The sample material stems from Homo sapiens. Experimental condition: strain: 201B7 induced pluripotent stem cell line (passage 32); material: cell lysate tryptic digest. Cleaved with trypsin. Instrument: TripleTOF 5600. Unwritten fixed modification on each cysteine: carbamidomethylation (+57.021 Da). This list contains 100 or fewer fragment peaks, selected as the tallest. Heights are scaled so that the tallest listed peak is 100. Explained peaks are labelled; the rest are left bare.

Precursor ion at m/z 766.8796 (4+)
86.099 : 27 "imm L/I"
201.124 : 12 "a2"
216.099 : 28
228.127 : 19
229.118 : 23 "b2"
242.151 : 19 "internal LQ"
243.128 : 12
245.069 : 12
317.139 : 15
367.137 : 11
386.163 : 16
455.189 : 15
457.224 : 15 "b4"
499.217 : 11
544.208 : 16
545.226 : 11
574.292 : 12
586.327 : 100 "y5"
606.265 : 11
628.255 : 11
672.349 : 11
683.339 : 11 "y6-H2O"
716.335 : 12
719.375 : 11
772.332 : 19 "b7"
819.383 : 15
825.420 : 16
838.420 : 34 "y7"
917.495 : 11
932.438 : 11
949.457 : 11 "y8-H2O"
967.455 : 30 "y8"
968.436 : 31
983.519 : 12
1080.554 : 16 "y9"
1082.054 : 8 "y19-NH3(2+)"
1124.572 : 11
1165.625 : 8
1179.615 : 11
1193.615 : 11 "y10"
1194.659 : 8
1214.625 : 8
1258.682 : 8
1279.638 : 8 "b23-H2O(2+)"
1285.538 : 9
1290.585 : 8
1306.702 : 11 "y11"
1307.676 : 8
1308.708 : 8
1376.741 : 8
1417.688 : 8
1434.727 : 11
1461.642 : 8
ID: VEEVEDAISQTSQTLQLLIEHDPVSQR
Conf.: 0.90
Mods: none
Mass error: -15.2 ppm
Explained intensity: 44%
Protein's organism: Homo sapiens
Neutral mass: 3063.489 Da